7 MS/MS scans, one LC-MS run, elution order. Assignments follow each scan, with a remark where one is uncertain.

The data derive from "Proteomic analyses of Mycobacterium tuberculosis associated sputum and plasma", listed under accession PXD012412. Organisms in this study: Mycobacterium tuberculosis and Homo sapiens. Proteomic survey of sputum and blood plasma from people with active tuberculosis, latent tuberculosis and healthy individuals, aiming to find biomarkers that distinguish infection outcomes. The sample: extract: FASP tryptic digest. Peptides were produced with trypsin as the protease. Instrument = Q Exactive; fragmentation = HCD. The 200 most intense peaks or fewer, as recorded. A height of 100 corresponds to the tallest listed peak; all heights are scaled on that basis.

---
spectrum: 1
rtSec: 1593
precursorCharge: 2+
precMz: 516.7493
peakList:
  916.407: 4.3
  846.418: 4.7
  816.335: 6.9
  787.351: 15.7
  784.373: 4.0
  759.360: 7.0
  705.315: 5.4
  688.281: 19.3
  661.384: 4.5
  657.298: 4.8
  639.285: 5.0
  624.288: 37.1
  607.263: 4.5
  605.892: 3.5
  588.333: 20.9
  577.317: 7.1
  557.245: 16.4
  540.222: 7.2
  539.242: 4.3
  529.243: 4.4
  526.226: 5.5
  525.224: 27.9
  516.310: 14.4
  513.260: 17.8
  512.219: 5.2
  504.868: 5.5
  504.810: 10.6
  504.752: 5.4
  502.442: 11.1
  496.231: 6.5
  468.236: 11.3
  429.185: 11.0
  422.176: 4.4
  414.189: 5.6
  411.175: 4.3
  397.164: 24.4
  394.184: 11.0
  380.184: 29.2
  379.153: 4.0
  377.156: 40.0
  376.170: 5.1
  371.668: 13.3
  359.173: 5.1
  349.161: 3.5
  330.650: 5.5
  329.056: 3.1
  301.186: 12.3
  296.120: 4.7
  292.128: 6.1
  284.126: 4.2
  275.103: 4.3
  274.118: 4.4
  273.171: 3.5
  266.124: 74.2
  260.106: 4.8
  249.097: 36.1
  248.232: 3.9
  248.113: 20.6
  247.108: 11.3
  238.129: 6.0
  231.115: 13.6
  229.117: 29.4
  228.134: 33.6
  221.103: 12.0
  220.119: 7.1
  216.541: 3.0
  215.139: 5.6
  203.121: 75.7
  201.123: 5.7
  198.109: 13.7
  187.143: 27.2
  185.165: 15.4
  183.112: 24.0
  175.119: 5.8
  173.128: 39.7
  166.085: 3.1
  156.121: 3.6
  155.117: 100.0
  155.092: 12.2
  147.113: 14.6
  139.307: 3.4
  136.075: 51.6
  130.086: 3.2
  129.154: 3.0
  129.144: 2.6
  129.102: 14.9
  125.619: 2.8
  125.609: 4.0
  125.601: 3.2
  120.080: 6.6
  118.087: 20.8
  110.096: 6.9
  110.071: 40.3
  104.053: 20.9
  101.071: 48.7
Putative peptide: VMQHQYQV
Certainty: 80%
Peak annotations: 101.071 -> Imm-Q, 104.053 -> Imm-M, 110.071 -> Imm-H, 118.087 -> y1, 136.075 -> Imm-Y, 203.121 -> a2, 228.134 -> y2-H2O, 229.117 -> y2-NH3, 231.115 -> b2, 359.173 -> b3, 394.184 -> int(QHQ), 397.164 -> int(MQH), 429.185 -> int(HQY), 468.236 -> a4, 496.231 -> b4, 525.224 -> int(MQHQ), 526.226 -> int(MQHQ) M+1, 557.245 -> int(QHQY), 607.263 -> b5-NH3, 624.288 -> b5, 657.298 -> y5-NH3, 759.360 -> a6, 787.351 -> b6

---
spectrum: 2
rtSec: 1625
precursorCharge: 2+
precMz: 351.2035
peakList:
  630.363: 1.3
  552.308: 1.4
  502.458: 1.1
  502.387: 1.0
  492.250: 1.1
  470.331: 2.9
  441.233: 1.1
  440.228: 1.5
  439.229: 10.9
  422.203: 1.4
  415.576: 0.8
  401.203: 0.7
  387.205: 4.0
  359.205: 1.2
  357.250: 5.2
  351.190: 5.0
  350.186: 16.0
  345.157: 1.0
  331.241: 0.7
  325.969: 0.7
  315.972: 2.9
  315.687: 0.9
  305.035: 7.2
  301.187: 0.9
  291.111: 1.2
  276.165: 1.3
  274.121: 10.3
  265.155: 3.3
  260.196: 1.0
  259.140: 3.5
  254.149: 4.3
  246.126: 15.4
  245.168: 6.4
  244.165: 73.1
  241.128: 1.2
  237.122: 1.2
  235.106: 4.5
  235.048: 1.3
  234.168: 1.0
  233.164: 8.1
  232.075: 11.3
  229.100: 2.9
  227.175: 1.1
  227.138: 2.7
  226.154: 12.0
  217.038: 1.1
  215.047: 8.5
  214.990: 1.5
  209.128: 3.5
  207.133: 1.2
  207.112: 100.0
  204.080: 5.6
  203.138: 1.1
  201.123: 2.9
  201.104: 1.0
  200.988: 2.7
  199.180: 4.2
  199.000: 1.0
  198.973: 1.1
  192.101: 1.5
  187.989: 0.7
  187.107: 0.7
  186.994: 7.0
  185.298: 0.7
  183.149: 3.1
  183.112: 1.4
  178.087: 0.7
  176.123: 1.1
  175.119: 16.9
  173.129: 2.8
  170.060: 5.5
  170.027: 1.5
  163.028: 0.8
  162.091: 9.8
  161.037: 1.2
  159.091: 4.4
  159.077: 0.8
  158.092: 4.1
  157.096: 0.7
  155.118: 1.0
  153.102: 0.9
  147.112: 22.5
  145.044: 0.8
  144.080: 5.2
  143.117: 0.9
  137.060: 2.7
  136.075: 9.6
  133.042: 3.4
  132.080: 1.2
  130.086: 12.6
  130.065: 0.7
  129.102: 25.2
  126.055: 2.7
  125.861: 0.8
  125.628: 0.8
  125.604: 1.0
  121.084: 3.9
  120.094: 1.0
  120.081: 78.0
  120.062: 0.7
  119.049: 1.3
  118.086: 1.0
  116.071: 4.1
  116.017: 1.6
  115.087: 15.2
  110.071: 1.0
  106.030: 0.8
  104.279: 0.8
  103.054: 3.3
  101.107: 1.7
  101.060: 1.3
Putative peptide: not identified

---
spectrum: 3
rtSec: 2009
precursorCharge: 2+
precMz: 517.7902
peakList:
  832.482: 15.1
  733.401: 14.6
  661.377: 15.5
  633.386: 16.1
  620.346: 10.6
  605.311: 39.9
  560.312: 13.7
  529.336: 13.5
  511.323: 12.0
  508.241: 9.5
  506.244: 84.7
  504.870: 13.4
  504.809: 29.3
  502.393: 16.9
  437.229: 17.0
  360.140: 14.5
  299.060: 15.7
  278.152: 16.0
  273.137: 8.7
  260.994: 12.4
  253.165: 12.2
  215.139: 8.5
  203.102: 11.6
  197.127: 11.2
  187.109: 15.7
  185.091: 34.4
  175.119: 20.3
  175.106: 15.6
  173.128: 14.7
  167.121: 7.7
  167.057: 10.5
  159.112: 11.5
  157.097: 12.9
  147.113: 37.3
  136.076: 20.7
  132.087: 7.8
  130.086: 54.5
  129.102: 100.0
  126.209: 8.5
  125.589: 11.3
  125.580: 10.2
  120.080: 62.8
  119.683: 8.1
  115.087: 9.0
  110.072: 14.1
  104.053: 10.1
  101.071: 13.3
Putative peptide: TTVKVPMMK
Certainty: 99%
Peak annotations: 104.053 -> Imm-M, 129.102 -> y1-H2O, 130.086 -> y1-NH3, 147.113 -> y1, 175.106 -> a2, 185.091 -> b2-H2O, 203.102 -> b2, 278.152 -> y2, 360.140 -> int(PMM), 506.244 -> y4, 511.323 -> b5-H2O, 529.336 -> b5, 605.311 -> y5, 733.401 -> y6, 832.482 -> y7

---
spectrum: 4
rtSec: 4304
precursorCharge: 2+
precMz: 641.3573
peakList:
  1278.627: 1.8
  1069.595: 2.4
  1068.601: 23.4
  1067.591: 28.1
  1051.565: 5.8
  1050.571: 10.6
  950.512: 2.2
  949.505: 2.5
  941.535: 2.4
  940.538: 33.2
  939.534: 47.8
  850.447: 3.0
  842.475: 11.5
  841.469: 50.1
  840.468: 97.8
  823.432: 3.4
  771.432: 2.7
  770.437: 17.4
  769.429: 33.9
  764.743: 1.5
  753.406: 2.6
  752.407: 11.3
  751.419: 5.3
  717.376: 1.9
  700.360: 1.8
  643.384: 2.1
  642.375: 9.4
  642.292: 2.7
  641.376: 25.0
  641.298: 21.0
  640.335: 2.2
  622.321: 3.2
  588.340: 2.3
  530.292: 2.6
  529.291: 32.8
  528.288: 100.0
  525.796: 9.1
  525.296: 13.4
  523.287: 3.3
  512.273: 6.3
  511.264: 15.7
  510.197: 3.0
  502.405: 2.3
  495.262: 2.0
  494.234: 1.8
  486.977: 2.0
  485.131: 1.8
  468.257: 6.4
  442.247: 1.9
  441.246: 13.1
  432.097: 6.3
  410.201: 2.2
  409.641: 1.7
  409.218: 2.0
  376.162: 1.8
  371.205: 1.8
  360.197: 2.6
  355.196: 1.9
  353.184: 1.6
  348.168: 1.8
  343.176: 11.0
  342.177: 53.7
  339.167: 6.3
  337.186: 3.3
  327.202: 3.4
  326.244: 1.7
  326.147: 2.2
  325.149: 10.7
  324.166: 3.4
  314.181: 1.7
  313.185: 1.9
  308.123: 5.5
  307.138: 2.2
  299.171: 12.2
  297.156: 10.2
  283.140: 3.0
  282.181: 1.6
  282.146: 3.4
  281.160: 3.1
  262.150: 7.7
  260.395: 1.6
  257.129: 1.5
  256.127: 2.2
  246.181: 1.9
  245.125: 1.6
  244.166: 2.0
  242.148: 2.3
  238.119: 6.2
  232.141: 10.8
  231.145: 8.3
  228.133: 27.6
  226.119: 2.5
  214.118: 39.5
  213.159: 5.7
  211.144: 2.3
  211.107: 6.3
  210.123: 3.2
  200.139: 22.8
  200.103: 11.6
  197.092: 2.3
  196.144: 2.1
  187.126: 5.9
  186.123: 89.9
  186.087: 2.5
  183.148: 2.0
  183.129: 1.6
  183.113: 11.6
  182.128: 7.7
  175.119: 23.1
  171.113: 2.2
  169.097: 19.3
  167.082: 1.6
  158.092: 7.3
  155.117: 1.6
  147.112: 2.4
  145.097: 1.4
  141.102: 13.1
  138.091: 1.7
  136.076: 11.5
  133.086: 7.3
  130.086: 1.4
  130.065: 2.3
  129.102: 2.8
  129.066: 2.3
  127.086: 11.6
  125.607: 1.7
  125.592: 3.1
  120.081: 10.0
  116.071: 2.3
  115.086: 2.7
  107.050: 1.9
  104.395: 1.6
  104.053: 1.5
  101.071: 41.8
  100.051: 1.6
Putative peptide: VAQAASGIIAHSR via the M+1 peak
Certainty: 95%
Peak annotations: 101.071 -> Imm-Q, 158.092 -> y1-NH3, 171.113 -> b2, 175.119 -> y1, 245.125 -> y2-NH3, 262.150 -> y2, 281.160 -> b3-H2O, 282.146 -> b3-NH3, 299.171 -> b3, 342.177 -> int(AQAA), 353.184 -> b4-NH3, 409.218 -> int(IAHS), 441.246 -> b5, 442.247 -> b5 M+1, 840.468 -> y8, 841.469 -> y8 M+1, 842.475 -> y8 M+2

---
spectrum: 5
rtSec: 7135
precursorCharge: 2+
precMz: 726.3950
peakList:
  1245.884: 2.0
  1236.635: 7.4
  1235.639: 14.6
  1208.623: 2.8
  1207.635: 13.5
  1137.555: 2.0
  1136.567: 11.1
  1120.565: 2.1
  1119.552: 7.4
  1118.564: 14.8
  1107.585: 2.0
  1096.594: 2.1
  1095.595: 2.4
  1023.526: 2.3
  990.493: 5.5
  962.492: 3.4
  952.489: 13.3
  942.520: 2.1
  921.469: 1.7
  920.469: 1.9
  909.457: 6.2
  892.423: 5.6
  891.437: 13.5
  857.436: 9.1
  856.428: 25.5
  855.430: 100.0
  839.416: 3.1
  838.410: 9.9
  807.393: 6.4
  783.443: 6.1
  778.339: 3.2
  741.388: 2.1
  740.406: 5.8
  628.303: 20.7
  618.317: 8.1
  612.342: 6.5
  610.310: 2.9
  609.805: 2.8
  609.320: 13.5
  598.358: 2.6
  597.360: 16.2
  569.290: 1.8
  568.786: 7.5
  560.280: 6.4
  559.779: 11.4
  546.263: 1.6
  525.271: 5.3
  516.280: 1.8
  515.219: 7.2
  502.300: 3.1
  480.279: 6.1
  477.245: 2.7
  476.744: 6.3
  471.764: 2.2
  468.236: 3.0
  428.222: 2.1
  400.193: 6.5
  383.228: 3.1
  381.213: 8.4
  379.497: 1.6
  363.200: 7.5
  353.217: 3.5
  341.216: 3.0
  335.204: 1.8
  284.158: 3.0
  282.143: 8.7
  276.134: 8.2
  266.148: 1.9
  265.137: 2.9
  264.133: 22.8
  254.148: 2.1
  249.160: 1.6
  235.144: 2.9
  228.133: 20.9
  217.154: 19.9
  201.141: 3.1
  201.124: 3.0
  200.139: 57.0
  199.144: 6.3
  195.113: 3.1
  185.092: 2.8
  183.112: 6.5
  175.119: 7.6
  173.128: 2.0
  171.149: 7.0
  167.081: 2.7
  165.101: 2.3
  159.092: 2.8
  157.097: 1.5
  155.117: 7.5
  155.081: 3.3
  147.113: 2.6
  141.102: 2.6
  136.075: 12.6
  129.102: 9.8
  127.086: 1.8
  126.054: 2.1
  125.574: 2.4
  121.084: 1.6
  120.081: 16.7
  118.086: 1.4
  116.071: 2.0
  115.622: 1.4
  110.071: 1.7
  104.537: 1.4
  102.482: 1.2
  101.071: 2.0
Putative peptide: NILDRQDPPSVVV
Certainty: 99%
Peak annotations: 101.071 -> Imm-Q, 118.086 -> y1, 157.097 -> int(PS-CO), 167.081 -> int(PS-H2O), 185.092 -> int(PS), 195.113 -> int(PP), 199.144 -> y2-H2O, 200.139 -> a2, 201.141 -> a2 M+1, 217.154 -> y2, 228.133 -> b2, 264.133 -> int(PPS-H2O), 265.137 -> int(PPS-H2O) M+1, 266.148 -> int(PSV-H2O), 282.143 -> int(PPS), 284.158 -> int(PSV), 341.216 -> b3, 381.213 -> int(PPSV), 383.228 -> int(PSVV), 400.193 -> int(DRQ), 428.222 -> b7²⁺, 468.236 -> b8-NH3²⁺, 476.744 -> b8²⁺, 477.245 -> b8²⁺ M+1, 480.279 -> int(PPSVV), 515.219 -> int(DRQD), 525.271 -> b9²⁺, 559.779 -> b10-H2O²⁺, 560.280 -> b10-H2O²⁺ M+1, 568.786 -> b10²⁺, 569.290 -> b10²⁺ M+1, 597.360 -> y6, 598.358 -> y6 M+1, 609.320 -> b11-H2O²⁺, 609.805 -> b11-NH3²⁺, 610.310 -> b11-NH3²⁺ M+1, 612.342 -> b5, 618.317 -> b11²⁺, 740.406 -> b6, 838.410 -> b7-NH3, 839.416 -> b7-NH3 M+1, 855.430 -> b7, 856.428 -> b7 M+1, 857.436 -> b7 M+2, 952.489 -> b8, 1118.564 -> b10-H2O, 1119.552 -> b10-NH3, 1120.565 -> b10-NH3 M+1, 1136.567 -> b10, 1207.635 -> y11-NH3, 1235.639 -> b11, 1236.635 -> b11 M+1

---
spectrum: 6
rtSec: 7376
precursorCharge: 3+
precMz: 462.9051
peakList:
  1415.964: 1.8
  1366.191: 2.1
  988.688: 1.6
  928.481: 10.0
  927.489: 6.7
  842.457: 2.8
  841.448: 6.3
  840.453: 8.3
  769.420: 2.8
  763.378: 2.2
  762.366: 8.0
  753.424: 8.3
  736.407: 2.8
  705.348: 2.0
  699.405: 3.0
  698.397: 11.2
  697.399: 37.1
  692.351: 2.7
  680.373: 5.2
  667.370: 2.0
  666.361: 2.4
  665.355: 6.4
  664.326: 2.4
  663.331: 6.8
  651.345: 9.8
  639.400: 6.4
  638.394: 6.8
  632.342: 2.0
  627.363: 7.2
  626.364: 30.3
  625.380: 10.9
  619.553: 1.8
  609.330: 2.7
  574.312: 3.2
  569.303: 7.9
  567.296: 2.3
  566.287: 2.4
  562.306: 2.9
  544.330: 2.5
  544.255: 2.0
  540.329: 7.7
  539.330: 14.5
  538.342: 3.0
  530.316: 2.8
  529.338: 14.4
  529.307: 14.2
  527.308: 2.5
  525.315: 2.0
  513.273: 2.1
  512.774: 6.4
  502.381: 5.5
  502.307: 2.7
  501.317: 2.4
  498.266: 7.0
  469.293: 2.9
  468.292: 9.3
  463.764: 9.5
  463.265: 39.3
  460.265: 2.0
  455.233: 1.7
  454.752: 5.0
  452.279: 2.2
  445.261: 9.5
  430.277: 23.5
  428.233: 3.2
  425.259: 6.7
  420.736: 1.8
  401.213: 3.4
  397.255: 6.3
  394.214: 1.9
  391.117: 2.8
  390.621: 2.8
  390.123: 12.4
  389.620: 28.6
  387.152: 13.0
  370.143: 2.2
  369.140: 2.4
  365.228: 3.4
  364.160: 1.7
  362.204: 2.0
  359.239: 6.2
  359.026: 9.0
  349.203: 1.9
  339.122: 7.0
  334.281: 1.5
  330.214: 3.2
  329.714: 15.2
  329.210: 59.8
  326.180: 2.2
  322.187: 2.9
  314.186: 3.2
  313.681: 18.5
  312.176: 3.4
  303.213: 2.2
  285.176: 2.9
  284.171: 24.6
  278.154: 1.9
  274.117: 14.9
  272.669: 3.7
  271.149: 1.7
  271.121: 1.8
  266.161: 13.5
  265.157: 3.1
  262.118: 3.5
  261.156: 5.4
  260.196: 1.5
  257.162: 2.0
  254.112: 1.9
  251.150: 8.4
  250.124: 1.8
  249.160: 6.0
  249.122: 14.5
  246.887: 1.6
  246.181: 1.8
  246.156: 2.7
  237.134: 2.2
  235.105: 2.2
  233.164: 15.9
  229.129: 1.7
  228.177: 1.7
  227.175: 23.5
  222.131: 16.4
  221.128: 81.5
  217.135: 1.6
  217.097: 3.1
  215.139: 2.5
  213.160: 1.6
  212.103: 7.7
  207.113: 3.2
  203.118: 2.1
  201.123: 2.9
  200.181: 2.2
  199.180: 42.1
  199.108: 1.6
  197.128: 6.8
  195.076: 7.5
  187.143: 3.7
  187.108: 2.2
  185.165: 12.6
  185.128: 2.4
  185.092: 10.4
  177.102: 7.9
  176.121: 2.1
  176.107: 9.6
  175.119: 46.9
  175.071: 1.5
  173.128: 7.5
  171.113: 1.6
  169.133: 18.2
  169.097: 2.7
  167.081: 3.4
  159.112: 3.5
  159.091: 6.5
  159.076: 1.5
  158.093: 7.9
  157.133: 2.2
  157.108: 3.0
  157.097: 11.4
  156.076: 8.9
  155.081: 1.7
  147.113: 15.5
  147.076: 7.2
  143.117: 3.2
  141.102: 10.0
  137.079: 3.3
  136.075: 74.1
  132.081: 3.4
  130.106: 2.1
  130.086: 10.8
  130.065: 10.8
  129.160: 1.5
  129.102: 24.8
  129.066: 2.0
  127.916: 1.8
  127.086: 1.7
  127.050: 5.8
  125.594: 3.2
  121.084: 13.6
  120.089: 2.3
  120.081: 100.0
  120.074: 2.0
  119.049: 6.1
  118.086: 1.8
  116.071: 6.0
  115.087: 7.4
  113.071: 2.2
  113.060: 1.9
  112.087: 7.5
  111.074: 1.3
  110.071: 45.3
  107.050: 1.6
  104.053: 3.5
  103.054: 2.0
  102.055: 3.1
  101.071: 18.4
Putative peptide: TFNPSSDVAALHK
Certainty: 99%
Peak annotations: 110.071 -> Imm-H, 111.074 -> Imm-H M+1, 120.081 -> Imm-F, 121.084 -> Imm-F M+1, 129.102 -> y1-H2O, 130.086 -> y1-NH3, 147.113 -> y1, 221.128 -> a2, 222.131 -> a2 M+1, 249.122 -> b2, 250.124 -> b2 M+1, 266.161 -> y2-H2O, 284.171 -> y2, 285.176 -> y2 M+1, 322.187 -> int(ALH), 387.152 -> int(PSSD), 397.255 -> y3, 420.736 -> y8²⁺, 468.292 -> y4, 469.293 -> y4 M+1, 512.774 -> y10²⁺, 513.273 -> y10²⁺ M+1, 539.330 -> y5, 540.329 -> y5 M+1, 638.394 -> y6, 753.424 -> y7, 840.453 -> y8, 927.489 -> y9

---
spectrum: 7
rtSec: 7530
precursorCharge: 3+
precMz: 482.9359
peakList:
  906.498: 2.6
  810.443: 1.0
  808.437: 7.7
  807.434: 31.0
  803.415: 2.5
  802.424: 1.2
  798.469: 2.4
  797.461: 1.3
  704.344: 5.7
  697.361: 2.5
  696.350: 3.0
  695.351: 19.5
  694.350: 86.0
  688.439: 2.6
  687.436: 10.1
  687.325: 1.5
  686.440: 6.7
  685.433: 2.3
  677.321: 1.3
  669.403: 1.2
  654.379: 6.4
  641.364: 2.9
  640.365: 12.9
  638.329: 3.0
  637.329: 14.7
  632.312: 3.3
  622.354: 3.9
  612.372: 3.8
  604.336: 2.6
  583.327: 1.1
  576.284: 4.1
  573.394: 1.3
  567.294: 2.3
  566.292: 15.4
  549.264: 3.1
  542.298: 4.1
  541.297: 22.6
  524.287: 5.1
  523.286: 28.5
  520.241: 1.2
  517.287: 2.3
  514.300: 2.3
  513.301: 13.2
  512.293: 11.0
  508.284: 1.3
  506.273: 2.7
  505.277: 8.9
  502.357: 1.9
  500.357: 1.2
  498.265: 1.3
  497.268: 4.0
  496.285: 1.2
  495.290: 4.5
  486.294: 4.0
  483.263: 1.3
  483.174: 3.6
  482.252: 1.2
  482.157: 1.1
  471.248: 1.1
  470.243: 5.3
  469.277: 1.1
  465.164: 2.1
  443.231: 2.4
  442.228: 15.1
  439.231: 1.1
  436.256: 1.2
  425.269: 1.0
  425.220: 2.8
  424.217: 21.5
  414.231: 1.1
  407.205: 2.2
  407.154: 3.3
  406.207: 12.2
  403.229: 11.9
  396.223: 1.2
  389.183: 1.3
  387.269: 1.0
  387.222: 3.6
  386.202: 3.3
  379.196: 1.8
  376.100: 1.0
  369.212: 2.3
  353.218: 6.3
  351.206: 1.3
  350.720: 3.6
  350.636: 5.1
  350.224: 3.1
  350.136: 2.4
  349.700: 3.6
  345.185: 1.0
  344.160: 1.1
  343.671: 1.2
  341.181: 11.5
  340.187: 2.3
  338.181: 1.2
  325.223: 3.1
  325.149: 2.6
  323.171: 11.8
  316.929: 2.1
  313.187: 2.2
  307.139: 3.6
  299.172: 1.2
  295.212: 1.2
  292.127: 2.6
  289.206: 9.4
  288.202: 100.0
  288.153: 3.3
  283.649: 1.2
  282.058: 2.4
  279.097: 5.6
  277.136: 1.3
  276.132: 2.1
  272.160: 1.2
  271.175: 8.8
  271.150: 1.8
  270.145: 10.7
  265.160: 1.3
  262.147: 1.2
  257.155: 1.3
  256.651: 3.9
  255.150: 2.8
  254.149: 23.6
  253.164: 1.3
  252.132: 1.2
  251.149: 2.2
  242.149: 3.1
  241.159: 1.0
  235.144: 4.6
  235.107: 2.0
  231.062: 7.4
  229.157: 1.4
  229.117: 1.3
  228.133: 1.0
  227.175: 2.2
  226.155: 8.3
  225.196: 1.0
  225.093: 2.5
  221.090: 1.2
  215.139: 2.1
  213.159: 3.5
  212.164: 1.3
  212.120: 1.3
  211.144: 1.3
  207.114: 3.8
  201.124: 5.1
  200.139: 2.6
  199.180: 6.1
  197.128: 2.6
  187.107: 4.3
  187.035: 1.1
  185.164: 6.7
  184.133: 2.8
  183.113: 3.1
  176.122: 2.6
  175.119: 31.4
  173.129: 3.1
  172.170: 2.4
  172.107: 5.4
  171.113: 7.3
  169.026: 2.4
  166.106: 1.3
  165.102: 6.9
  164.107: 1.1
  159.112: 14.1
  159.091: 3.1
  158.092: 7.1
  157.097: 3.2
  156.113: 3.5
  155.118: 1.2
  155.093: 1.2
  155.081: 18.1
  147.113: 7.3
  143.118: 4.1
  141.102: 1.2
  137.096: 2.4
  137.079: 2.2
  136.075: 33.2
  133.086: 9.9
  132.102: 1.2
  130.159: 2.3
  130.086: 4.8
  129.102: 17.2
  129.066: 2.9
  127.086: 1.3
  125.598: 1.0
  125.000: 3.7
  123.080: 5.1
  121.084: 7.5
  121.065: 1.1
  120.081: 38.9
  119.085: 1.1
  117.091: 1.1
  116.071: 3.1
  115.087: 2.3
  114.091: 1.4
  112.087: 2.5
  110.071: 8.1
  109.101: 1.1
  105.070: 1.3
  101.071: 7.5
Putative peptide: PGVSTVVLGAYDLR
Certainty: 99%
Peak annotations: 101.071 -> int(GA-CO), 112.087 -> Imm-R-NH3, 127.086 -> a2, 129.066 -> int(GA), 129.102 -> int(GV-CO), 136.075 -> Imm-Y, 137.079 -> Imm-Y M+1, 143.118 -> int(LG-CO), 155.081 -> b2, 157.097 -> int(GV), 158.092 -> y1-NH3, 159.112 -> int(VS-CO), 171.113 -> int(LG), 173.129 -> int(TV-CO), 175.119 -> y1, 176.122 -> y1 M+1, 183.113 -> int(TV-H2O), 185.164 -> int(VL-CO), 187.107 -> int(VS), 201.124 -> int(TV), 207.114 -> int(AY-CO), 213.159 -> int(VL), 226.155 -> a3, 229.117 -> int(DL), 235.107 -> int(AY), 242.149 -> int(LGA), 254.149 -> b3, 255.150 -> b3 M+1, 270.145 -> int(VST-H2O), 271.150 -> int(VST-H2O) M+1, 271.175 -> y2-NH3, 279.097 -> int(YD), 283.649 -> y4²⁺, 288.153 -> int(VST), 288.202 -> y2, 289.206 -> y2 M+1, 292.127 -> int(GAY), 313.187 -> a4, 323.171 -> b4-H2O, 341.181 -> b4, 350.136 -> int(AYD), 386.202 -> y3-NH3, 387.222 -> int(VSTV), 403.229 -> y3, 407.154 -> int(GAYD), 414.231 -> a5, 424.217 -> b5-H2O, 425.220 -> b5-H2O M+1, 442.228 -> b5, 443.231 -> b5 M+1, 513.301 -> a6, 514.300 -> a6 M+1, 523.286 -> b6-H2O, 524.287 -> b6-H2O M+1, 541.297 -> b6, 542.298 -> b6 M+1, 549.264 -> y4-NH3, 566.292 -> y4, 567.294 -> y4 M+1, 612.372 -> a7, 622.354 -> b7-H2O, 637.329 -> y5, 638.329 -> y5 M+1, 640.365 -> b7, 641.364 -> b7 M+1, 677.321 -> y6-NH3, 694.350 -> y6, 695.351 -> y6 M+1, 696.350 -> y6 M+2, 807.434 -> y7, 808.437 -> y7 M+1, 906.498 -> y8